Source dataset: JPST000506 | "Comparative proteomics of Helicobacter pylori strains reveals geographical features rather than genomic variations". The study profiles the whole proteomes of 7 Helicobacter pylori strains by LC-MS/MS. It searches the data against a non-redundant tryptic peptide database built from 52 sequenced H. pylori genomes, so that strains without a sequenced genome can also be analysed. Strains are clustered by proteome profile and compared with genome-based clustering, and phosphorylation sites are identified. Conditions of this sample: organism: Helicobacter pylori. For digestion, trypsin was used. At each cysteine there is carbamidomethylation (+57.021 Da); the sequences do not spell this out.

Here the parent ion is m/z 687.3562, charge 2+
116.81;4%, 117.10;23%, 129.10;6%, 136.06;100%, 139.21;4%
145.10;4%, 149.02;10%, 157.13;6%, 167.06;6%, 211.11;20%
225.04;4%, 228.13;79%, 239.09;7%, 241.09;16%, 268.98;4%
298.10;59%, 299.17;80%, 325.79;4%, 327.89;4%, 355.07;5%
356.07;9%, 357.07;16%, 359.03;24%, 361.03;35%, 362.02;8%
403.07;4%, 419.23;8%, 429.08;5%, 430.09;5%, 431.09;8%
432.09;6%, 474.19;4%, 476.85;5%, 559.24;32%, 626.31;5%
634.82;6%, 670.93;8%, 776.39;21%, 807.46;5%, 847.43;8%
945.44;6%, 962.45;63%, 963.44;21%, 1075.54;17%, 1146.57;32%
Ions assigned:
y4: 419.23
y7: 776.39
y8: 847.43
y9: 962.45
y10: 1075.54
y11: 1146.57
b2: 228.13
b3: 299.17
y1-H2O: 129.10
y9-NH3: 945.44
b2-NH3: 211.11
ID: VQALN(deam)ATQQNSAK [near certain]
Modified residues: deamidation on N5
Formula: C56H96N18O22
Explained intensity: 42%
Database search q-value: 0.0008
Precursor neutral mass: 1372.698 Da
Residues whose order the peaks leave open: V1-Q2, T7-Q9, N10-K13